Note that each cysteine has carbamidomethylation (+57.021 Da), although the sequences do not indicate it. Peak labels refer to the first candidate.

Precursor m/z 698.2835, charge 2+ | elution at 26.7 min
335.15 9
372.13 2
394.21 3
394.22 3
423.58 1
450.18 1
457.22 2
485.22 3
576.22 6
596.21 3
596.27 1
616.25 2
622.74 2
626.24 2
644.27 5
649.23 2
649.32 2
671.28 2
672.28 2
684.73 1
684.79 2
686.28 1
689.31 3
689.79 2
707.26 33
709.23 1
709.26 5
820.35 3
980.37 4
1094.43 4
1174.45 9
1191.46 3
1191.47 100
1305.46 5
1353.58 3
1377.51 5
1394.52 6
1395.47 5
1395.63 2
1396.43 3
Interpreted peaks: y_9 1191.47, y_5 707.26, y_9-NH3 1174.45, y_2 335.15, b_5 576.22, y_7 980.37, y_8 1094.43, b_6 689.31, internal-PNCI 485.22, y_6 820.35, internal-PNC 372.13, b_6-NH3 672.28, y_3 450.18
Top candidate: GFPNCIPCDCR
Reliability: 99%
Close rivals: nothing close
Mods: only the fixed ones; Calculated monoisotopic mass: 1394.5530 Da; Share of listed intensity explained: 71%; Source protein: Laminin subunit alpha-1 (Lama1, P19137); Measured neutral mass: 1394.552 Da

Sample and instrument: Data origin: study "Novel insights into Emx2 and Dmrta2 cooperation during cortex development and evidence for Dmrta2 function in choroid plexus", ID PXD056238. Sample organism: Mus musculus. Enzyme: trypsin. Instrument: timsTOF Pro.